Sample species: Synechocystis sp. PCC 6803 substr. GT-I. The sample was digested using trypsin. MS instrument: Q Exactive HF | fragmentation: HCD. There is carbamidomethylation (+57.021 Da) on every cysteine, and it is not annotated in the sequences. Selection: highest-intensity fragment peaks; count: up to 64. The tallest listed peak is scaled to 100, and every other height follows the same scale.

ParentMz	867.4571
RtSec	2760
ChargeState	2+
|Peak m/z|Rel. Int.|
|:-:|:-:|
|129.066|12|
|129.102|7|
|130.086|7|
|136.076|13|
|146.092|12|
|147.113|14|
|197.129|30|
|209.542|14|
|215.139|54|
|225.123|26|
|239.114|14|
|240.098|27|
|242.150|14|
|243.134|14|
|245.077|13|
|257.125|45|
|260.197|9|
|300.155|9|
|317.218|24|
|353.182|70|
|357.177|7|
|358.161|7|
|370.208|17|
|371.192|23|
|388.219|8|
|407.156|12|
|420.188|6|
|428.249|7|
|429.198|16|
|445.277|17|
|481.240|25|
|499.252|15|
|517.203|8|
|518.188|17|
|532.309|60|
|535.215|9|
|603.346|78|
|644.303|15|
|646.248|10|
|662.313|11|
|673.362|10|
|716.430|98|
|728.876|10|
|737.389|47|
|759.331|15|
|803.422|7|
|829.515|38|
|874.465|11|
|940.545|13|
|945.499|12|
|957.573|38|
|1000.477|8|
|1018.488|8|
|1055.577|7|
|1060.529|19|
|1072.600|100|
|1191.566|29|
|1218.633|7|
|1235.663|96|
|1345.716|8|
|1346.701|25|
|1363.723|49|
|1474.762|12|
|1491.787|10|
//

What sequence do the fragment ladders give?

The precursor at m/z 867.4571, charge 2+, has a neutral mass of 1732.900 Da.

y-ion ladder, read starting at the C-terminus, from H2O plus a proton (19.018):
y1 147.113: +128.095 = K
y2 260.197: +113.084 = L/I
y3 317.218: +57.021 = G
y4 445.277: +128.059 = Q
y5 532.309: +87.032 = S
y6 603.346: +71.037 = A
y7 716.430: +113.084 = L/I
y8 829.515: +113.085 = L/I
y9 957.573: +128.058 = Q
y10 1072.600: +115.027 = a mass that would fit D
y11 1235.663: +163.063 = Y
y12 1363.723: +128.060 = Q
y13 1491.787: +128.064 = Q
Last y -> MH+ (whole peptide): 242.12 = a gap consistent with E + L/I, or K + N, or N + Q

The b-ion series, read from the N-terminus, with a start of 1.007 (one proton):
b2 243.134: +242.127 = a gap consistent with E + L/I, or K + N
b3 371.192: +128.058 = Q
b4 499.252: +128.060 = Q
b5 662.313: +163.061 = Y
b? 1018.488: +356.175 = a gap (residues unknown)

These steps get as far as [gap 242.127]QQY[gap 115.027]QLLASQGLK, leaving the gaps open. L stands for leucine or isoleucine, which have the same mass.

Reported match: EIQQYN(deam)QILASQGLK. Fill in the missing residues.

242.127 Da is EI, whose residues add up to 242.127.
115.027 Da is N(deam), whose residues add up to 115.027.
Calculated mass 1732.900 Da; observed 1732.900 Da.

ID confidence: 0.99
Ion assignments:
| m/z | ion |
|---|---|
| 1072.600 | y10 |
| 716.430 | y7 |
| 1235.663 | y11 |
| 603.346 | y6 |
| 353.182 | b3-H2O |
| 532.309 | y5 |
| 215.139 | a2 |
| 1363.723 | y12 |
| 737.389 | y13-H2O++ |
| 257.125 | internal-QQ |
| 829.515 | y8 |
| 957.573 | y9 |
| 225.123 | b2-H2O |
| 1346.701 | y12-NH3 |
| 481.240 | b4-H2O |
| 317.218 | y3 |
| 371.192 | b3 |
| 445.277 | y4 |
| 370.208 | internal-IQQ |
| 759.331 | b6-H2O |
| 644.303 | b5-H2O |
| 499.252 | b4 |
| 243.134 | b2 |
| 242.150 | internal-IQ |
| 147.113 | y1 |
| 940.545 | y9-NH3 |
| 136.076 | Y immonium |
| 1474.762 | y13-NH3 |
| 407.156 | internal-QYN(deam) |
| 662.313 | b5 |
| 673.362 | y12-H2O++ |
| 1491.787 | y13 |
| 260.197 | y2 |
| 535.215 | internal-QQYN(deam) |
| 1000.477 | b8-H2O |
| 1018.488 | b8 |
| 1345.716 | y12-H2O |
| 1055.577 | y10-NH3 |
| 130.086 | y1-NH3 |
| 428.249 | y4-NH3 |
| 1218.633 | y11-NH3 |
| 129.102 | y1-H2O |
| 357.177 | internal-N(deam)QI |
| 420.188 | internal-QQY |